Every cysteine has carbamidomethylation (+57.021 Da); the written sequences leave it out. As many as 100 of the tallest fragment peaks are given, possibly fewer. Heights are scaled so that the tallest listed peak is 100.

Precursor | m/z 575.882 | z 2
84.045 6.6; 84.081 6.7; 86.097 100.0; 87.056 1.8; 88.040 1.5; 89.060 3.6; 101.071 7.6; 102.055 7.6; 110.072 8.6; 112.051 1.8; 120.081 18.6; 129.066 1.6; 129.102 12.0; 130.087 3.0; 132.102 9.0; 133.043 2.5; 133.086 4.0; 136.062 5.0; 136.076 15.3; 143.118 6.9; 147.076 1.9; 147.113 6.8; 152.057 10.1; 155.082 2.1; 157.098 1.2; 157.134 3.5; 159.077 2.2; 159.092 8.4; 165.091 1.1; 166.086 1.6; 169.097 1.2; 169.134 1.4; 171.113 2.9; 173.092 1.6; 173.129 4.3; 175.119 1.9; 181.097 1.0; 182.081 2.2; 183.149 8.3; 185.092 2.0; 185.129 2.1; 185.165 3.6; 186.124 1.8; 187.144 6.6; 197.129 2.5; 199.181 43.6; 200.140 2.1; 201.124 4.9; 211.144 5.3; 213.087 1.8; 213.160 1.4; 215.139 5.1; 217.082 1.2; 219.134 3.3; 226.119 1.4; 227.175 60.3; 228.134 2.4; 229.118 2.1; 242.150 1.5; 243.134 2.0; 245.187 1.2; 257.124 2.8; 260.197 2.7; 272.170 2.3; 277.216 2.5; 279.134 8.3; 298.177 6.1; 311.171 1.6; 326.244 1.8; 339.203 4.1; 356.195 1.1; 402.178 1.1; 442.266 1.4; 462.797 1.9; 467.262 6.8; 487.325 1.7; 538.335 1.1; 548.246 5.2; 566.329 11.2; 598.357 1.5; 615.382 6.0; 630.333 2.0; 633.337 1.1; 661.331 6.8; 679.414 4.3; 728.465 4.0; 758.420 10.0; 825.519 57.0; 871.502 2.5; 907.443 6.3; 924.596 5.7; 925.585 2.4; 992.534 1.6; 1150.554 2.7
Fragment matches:
mz,ion
147.113,y1+
260.197,y2+
487.325,y4+
615.382,y5+
728.465,y6+
825.519,y7+
924.596,y8+
462.797,y8++
227.175,b2+
326.244,b3+
129.102,y1-H2O+
130.087,y1-NH3+
598.357,y5-NH3+
199.181,a2+
169.134,internal-VP-CO
183.149,internal-PI-CO
185.165,internal-LV-CO
197.129,internal-VP
200.140,internal-QV-CO
211.144,internal-PI
213.160,internal-LV
228.134,internal-QV
242.150,internal-IQ
257.124,internal-QQ
339.203,internal-PIQ
356.195,internal-QQV
467.262,internal-PIQQ
566.329,internal-PIQQV
679.414,internal-PIQQVL
84.045,Q-NH3 immonium
84.081,K-NH3 immonium
86.097,L/I immonium
101.071,Q immonium
Assignment: ILVPIQQVLK - confident, 99%
Elemental formula: C55H99N13O13
Calculated mass: 1149.7485 Da
Intensity explained: 62%
Bonds covered: 7 of 9
Protein: Heat shock 70 kDa protein 13 (Hspa13, Q8BM72)

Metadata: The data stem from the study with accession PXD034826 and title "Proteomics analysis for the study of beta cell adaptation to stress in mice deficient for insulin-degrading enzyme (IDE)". Sample origin: Mus musculus. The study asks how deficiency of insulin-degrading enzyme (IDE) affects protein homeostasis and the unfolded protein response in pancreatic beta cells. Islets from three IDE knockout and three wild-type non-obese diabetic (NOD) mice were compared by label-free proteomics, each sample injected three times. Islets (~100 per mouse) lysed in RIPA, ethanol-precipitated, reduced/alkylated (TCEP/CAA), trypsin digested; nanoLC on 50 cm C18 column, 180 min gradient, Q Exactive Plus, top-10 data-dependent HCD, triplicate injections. The sample: strain: NOD; material: pancreatic islets. Proteolysis: trypsin. The software merged each recognised isotope cluster into one peak at charge 1.